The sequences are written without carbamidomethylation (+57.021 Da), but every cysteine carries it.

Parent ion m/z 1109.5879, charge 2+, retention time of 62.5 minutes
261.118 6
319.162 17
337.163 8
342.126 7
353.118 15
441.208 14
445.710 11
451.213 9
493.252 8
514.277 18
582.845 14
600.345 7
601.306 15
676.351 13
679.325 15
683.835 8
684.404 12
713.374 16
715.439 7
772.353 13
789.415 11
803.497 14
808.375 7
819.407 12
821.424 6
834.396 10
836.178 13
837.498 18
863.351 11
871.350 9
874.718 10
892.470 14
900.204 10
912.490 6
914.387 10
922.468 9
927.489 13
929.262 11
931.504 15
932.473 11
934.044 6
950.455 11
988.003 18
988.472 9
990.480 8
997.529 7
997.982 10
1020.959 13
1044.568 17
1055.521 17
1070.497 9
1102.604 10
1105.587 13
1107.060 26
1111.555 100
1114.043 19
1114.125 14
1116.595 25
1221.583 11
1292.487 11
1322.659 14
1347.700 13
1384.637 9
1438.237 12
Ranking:
* INTAEFLGGSLAGSNVVGVIDGK - about even, 60%
Assignments: 514.277 -> y11-NH3++; 319.162 -> y3; 1044.568 -> y11; 789.415 -> b7; 990.480 -> b10

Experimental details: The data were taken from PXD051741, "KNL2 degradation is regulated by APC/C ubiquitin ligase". Biological source: Arabidopsis thaliana. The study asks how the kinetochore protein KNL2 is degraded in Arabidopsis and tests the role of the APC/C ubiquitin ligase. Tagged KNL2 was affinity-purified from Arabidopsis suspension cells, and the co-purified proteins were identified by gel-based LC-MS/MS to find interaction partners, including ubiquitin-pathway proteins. Conditions of this sample: extract: IgG bead affinity purification, in-gel tryptic digest. Digested with trypsin. MS used: maXis.